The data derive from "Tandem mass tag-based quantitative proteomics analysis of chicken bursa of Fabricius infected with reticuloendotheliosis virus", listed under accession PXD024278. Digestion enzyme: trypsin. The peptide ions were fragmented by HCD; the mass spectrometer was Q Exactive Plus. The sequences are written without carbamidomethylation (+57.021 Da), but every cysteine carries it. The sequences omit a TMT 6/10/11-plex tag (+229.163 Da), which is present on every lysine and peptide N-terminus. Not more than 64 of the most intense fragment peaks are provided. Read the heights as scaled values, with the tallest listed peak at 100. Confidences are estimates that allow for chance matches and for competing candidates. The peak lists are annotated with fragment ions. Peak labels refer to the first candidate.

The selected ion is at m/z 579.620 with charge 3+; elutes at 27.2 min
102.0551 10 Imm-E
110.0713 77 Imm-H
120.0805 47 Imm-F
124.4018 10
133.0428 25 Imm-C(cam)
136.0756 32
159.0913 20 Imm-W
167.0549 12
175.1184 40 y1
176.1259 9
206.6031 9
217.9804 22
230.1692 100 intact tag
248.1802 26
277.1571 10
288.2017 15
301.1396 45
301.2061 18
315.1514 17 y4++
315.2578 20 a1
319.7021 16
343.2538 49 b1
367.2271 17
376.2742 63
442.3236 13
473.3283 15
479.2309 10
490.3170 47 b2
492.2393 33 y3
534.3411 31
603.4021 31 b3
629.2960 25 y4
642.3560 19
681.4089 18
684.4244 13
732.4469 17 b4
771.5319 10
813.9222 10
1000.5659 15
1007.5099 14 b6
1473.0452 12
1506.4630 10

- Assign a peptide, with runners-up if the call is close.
  LFLECDTHMWR
P(correct): 0.99

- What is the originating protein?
  Xylosyltransferase 1 (XYLT1, A0A8V0Z938), residues 418 to 428.

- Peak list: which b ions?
  b1, b2, b3, b4 and b6.

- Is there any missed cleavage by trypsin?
  None present.

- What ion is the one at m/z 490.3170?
  The identity of the m/z 490.3170 peak is b2: the first 2 residues (LF), charge 1+.